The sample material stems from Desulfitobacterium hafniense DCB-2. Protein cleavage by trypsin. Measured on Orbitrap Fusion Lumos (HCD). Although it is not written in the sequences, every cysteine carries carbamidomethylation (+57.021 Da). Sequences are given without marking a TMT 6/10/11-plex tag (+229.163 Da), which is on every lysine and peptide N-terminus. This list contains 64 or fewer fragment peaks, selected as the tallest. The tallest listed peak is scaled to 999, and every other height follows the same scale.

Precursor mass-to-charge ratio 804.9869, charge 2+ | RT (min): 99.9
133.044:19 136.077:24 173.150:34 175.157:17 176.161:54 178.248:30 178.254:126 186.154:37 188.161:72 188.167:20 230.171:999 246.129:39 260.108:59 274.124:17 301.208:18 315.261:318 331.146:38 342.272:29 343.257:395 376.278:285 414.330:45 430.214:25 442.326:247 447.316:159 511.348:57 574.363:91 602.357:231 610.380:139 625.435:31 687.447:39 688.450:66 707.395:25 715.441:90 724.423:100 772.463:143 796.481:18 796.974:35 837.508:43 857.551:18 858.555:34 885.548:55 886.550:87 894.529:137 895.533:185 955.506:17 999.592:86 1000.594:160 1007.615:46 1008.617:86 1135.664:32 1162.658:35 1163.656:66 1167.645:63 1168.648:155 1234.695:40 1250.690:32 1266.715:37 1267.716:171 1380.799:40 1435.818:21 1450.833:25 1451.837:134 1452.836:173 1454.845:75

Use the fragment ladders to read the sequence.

Precursor at m/z 804.9869 and 2+, hence neutral mass 1607.959 Da.

y series from the C-terminal end, starting value H2O + H+ (19.018):
y1 376.278: +357.260 = K(+229.16)
y2 447.316: +71.038 = A
y3 610.380: +163.064 = Y
y4 724.423: +114.043 = N
y5 837.508: +113.085 = L/I
y6 894.529: +57.021 = G
y7 1007.615: +113.086 = L/I
y8 1167.645: +160.030 = C(+57.02)
y9 1266.715: +99.070 = V
Last y ion to MH+: 342.25 = L/I with the terminal +229.16

Reading from the N-terminal end, the b series starts at a proton (1.007):
b1 343.257: +342.250 = L/I with the terminal +229.16
b2 442.326: +99.069 = V
b3 602.357: +160.031 = C(+57.02)
b4 715.441: +113.084 = L/I
b5 772.463: +57.022 = G
b6 885.548: +113.085 = L/I
b7 999.592: +114.044 = N
b8 1162.658: +163.066 = Y
Final b -> MH+ less water: 428.30 = a gap consistent with A + K(+229.16)

It matches IVCIGLNYAK, which is 1607.947 Da by calculation. The ladders do not distinguish L from I.

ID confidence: 99%
Fragment matches: imm(C(cam)) (133.044) | imm(Y) (136.077) | cleaved tag (230.171) | int. CI-CO (246.129) | int. VC (260.108) | int. CI (274.124) | a1+ (315.261) | int. CIG (331.146) | b1+ (343.257) | y1+ (376.278) | a2+ (414.330) | int. VCIG (430.214) | b2+ (442.326) | y2+ (447.316) | a3+ (574.363) | b3+ (602.357) | y3+ (610.380) | a4+ (687.447) | y4-NH3+ (707.395) | b4+ (715.441) | y4+ (724.423) | b5+ (772.463) | y5+ (837.508) | a6+ (857.551) | b6+ (885.548) | y6+ (894.529) | b7+ (999.592) | y7+ (1007.615) | b8+ (1162.658) | y8+ (1167.645) | y9+ (1266.715)